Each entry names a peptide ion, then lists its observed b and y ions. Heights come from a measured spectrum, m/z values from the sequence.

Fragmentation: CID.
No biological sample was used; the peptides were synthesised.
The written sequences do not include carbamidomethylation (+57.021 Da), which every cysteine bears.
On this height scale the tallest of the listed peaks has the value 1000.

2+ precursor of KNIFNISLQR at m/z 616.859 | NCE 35
    175.12/10 = y1
    243.15/73 = b2
    303.18/72 = y2
    309.17/3 = b5 2+
    356.23/79 = b3
    416.26/88 = y3
    439.25/7 = y7 2+
    495.79/21 = y8 2+
    503.29/690 = y4
    503.30/690 = b4
    552.81/44 = y9 2+
    730.42/616 = y6
    730.42/616 = b6
    817.46/41 = b7
    877.49/1000 = y7
    930.54/61 = b8
    990.57/493 = y8
    1058.60/69 = b9
    1104.62/892 = y9

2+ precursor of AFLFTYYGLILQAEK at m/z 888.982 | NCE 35
    276.16/19 = y2
    332.20/90 = b3
    347.19/209 = y3
    436.27/9 = y8 2+
    475.25/425 = y4
    479.27/71 = b4
    517.80/2 = y9 2+
    580.31/94 = b5
    588.34/628 = y5
    599.33/7 = y10 2+
    649.85/9 = y11 2+
    701.42/419 = y6
    723.39/72 = y12 2+
    743.38/257 = b6
    779.93/94 = y13 2+
    814.50/232 = y7
    853.46/26 = y14 2+
    871.52/1000 = y8
    906.44/124 = b7
    963.46/97 = b8
    1034.59/993 = y9
    1076.55/281 = b9
    1189.63/503 = b10
    1197.65/509 = y10
    1298.70/521 = y11
    1302.71/484 = b11
    1430.77/216 = b12
    1445.77/219 = y12
    1501.81/116 = b13
    1558.85/29 = y13
    1630.85/207 = b14

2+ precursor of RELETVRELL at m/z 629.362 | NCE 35
    245.19/54 = y2
    286.15/122 = b2
    315.17/5 = b5 2+
    315.20/5 = y5 2+
    364.70/12 = b6 2+
    374.23/8 = y3
    399.24/108 = b3
    430.25/1 = y7 2+
    442.75/697 = b7 2+
    507.27/1000 = b8 2+
    528.28/620 = b4
    530.33/79 = y4
    551.31/32 = y9 2+
    563.81/666 = b9 2+
    629.33/19 = b5
    629.40/19 = y5
    728.39/390 = b6
    730.45/614 = y6
    859.49/194 = y7
    884.49/13 = b7
    972.57/419 = y8
    1013.54/8 = b8
    1101.61/324 = y9
    1126.62/20 = b9

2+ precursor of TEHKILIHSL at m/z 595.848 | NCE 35
    219.13/31 = y2
    231.10/30 = b2
    291.68/2 = y5 2+
    305.17/1 = b5 2+
    348.23/4 = y6 2+
    356.19/211 = y3
    368.16/183 = b3
    412.27/24 = y7 2+
    418.26/7 = b7 2+
    469.28/120 = y4
    480.80/1000 = y8 2+
    486.78/742 = b8 2+
    496.25/143 = b4
    530.30/449 = b9 2+
    545.32/46 = y9 2+
    582.36/136 = y5
    609.34/129 = b5
    695.45/204 = y6
    722.42/172 = b6
    823.54/169 = y7
    835.50/265 = b7
    960.60/73 = y8
    972.56/56 = b8
    1059.59/4 = b9

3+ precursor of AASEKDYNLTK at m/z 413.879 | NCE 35
    143.08/53 = b2
    147.11/2 = y1
    181.13/1 = y3 2+
    230.11/6 = b3
    238.15/2 = y4 2+
    244.13/1 = b5 2+
    248.16/8 = y2
    301.64/1 = b6 2+
    319.68/6 = y5 2+
    359.16/1 = b4
    361.24/20 = y3
    377.19/2 = y6 2+
    383.17/5 = b7 2+
    440.20/10 = b8 2+
    441.24/15 = y7 2+
    475.29/10 = y4
    496.74/10 = b9 2+
    505.76/15 = y8 2+
    547.26/2 = b10 2+
    549.28/1000 = y9 2+
    584.80/102 = y10 2+
    602.28/2 = b6
    638.35/6 = y5
    753.38/4 = y6
    765.34/1 = b7
    879.38/1 = b8
    881.47/1 = y7
    992.47/1 = b9

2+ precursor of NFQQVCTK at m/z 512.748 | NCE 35
    147.11/8 = y1
    248.16/68 = y2
    254.13/1 = y4 2+
    262.12/254 = b2
    318.16/1 = y5 2+
    382.19/73 = y6 2+
    390.18/208 = b3
    408.19/366 = y3
    455.73/288 = y7 2+
    507.26/213 = y4
    518.24/19 = b4
    617.30/188 = b5
    635.32/468 = y5
    763.38/1000 = y6
    777.33/50 = b6
    878.38/55 = b7
    910.45/7 = y7